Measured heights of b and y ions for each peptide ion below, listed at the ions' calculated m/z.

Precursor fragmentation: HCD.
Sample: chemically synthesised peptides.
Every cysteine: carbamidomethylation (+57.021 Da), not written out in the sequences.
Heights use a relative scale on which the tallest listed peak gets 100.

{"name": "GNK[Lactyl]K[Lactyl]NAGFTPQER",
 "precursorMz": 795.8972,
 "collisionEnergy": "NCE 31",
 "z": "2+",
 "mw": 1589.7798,
 "peakList": [[172.072, 9, "b2"], [175.119, 100, "y1"], [304.162, 5, "y2"], [372.188, 58, "b3"], [510.249, 1, "y9²⁺"], [529.273, 59, "y4"], [610.307, 1, "y10²⁺"], [630.321, 21, "y5"], [686.347, 1, "b5"], [757.384, 4, "b6"], [767.386, 1, "y12²⁺"], [777.389, 2, "y6"], [834.410, 24, "y7"], [905.448, 5, "y8"], [961.474, 1, "b8"], [1019.490, 10, "y9"], [1062.521, 4, "b9"], [1219.607, 5, "y10"]]}

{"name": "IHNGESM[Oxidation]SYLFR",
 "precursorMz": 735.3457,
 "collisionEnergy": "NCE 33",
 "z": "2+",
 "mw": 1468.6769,
 "peakList": [[175.119, 23, "y1"], [251.150, 100, "b2"], [322.187, 6, "y2"], [365.193, 19, "b3"], [435.271, 3, "y3"], [551.257, 3, "b5"], [598.335, 5, "y4"], [638.289, 19, "b6"], [678.804, 47, "y11²⁺"], [685.367, 10, "y5"], [919.434, 8, "y7"], [1048.477, 4, "y8"], [1105.498, 20, "y9"], [1219.541, 63, "y10"]]}

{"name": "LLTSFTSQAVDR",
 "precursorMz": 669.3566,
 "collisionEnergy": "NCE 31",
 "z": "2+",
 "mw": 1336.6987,
 "peakList": [[175.119, 52, "y1"], [227.175, 68, "b2"], [290.146, 11, "y2"], [328.223, 24, "b3"], [388.698, 1, "y7²⁺"], [389.214, 7, "y3"], [460.251, 16, "y4"], [462.233, 12, "y8²⁺"], [556.273, 3, "y10²⁺"], [588.310, 12, "y5"], [612.815, 12, "y11²⁺"], [663.371, 1, "b6"], [675.342, 38, "y6"], [776.390, 56, "y7"], [878.462, 1, "b8"], [923.458, 48, "y8"], [1010.490, 58, "y9"], [1111.538, 100, "y10"], [1224.622, 7, "y11"]]}

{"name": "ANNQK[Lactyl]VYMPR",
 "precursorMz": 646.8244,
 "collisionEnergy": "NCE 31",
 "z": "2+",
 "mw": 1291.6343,
 "peakList": [[175.119, 54, "y1"], [186.087, 41, "b2"], [272.172, 72, "y2"], [300.130, 17, "b3"], [403.212, 54, "y3"], [428.189, 12, "b4"], [497.263, 4, "y7²⁺"], [566.276, 100, "y4"], [665.344, 67, "y5"], [865.460, 58, "y6"], [993.519, 29, "y7"], [1021.477, 1, "b8"], [1107.562, 22, "y8"], [1118.530, 1, "b9"]]}

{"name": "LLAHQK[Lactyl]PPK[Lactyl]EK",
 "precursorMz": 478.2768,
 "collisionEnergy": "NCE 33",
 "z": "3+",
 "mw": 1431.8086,
 "peakList": [[147.113, 14, "y1"], [227.175, 6, "b2"], [276.155, 7, "y2"], [287.166, 1, "y4²⁺"], [335.692, 7, "y5²⁺"], [435.271, 4, "b4"], [476.271, 8, "y3"], [499.779, 2, "y7²⁺"], [563.330, 7, "b5"], [568.309, 29, "y8²⁺"], [573.324, 35, "y4"], [603.828, 15, "y9²⁺"], [660.370, 13, "y10²⁺"], [670.377, 100, "y5"], [763.446, 7, "b6"], [870.493, 20, "y6"], [998.552, 11, "y7"], [1135.611, 1, "y8"]]}